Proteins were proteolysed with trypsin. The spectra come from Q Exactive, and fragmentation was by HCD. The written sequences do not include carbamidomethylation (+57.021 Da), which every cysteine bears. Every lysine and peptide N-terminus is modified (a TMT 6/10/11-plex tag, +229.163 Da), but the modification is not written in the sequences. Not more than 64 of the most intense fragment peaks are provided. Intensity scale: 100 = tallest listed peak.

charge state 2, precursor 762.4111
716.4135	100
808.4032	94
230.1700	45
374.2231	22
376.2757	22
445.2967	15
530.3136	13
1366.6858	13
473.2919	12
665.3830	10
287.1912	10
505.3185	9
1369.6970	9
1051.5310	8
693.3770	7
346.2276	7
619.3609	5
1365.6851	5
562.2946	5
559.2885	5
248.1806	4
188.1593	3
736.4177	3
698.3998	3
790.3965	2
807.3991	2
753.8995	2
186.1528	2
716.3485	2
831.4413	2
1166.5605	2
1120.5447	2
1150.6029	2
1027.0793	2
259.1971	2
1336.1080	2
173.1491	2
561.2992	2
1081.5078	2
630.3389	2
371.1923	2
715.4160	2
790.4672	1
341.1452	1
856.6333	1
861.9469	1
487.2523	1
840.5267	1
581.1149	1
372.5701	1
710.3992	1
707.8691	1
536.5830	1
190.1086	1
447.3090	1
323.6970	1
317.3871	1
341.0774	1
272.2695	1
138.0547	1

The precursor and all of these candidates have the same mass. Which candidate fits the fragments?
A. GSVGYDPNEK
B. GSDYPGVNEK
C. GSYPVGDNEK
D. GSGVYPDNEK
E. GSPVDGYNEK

Result: A, GSVGYDPNEK.

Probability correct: 99%
Peaks accounted for: cleaved tag (230.1700), a1+ (259.1971), b1+ (287.1912), int. PNE (341.1452), a2+ (346.2276), b2+ (374.2231), y1+ (376.2757), a3+ (445.2967), b3+ (473.2919), y2+ (505.3185), b4+ (530.3136), y3+ (619.3609), a5+ (665.3830), b5+ (693.3770), y4-H2O+ (698.3998), y4+ (716.4135), parent-NH3++ (753.8995), b6-H2O+ (790.3965), b6+ (808.4032), y5+ (831.4413), y7+ (1051.5310), y8+ (1150.6029)